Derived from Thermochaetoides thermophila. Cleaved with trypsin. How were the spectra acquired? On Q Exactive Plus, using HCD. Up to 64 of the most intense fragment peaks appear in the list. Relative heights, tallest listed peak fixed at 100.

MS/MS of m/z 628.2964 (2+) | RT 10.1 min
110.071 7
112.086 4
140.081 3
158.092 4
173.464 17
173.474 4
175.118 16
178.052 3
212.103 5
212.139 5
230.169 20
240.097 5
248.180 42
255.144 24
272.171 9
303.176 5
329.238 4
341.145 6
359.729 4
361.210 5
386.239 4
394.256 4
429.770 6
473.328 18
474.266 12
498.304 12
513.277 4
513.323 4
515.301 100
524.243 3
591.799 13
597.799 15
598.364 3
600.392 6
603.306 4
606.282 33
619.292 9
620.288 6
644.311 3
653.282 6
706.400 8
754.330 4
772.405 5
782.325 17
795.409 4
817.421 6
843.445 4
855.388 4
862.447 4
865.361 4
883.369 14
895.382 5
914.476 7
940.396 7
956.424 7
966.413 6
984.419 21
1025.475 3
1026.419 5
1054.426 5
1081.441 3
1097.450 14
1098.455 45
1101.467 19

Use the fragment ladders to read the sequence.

From precursor m/z 628.2964 and charge 2+, the neutral mass comes to 1254.578 Da.

y ladder (C-terminus first), start = water + proton (19.018):
y1 175.118: +156.100 = R
y2 272.171: +97.053 = P
y4 474.266: +202.095 = a gap consistent with A + M, or T + T
y5 603.306: +129.040 = E
What is left from the last y ion to MH+: 652.28 = an unresolved gap

b series from the N-terminal end, starting value H+ (1.007):
b2 524.243: +523.236 = perhaps M(+15.99) + M(+15.99), after taking off the terminal +229.16
b3 653.282: +129.039 = E
b4 782.325: +129.043 = E
b5 883.369: +101.044 = T
b6 984.419: +101.050 = T
How far from the last b ion to MH+ minus water? 253.16 = a gap consistent with P + R

The steps fix <523.236>EETTPR, where a mass stands for residues that they leave open.

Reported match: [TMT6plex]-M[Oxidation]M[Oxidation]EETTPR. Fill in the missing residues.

523.236: [TMT6plex]-M[Oxidation]M[Oxidation], 523.234 by calculation
The whole peptide comes to 1254.579 Da, against 1254.578 measured.

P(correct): 0.99
Interpreted peaks: 112.086 -> imm(R-NH3) | 158.092 -> y1-NH3+ | 175.118 -> y1+ | 230.169 -> cleaved tag | 255.144 -> y2-NH3+ | 272.171 -> y2+ | 474.266 -> y4+ | 524.243 -> b2+ | 603.306 -> y5+ | 619.292 -> precursor-H2O++ | 653.282 -> b3+ | 754.330 -> a4+ | 782.325 -> b4+ | 865.361 -> b5-H2O+ | 883.369 -> b5+ | 956.424 -> a6+ | 966.413 -> b6-H2O+ | 984.419 -> b6+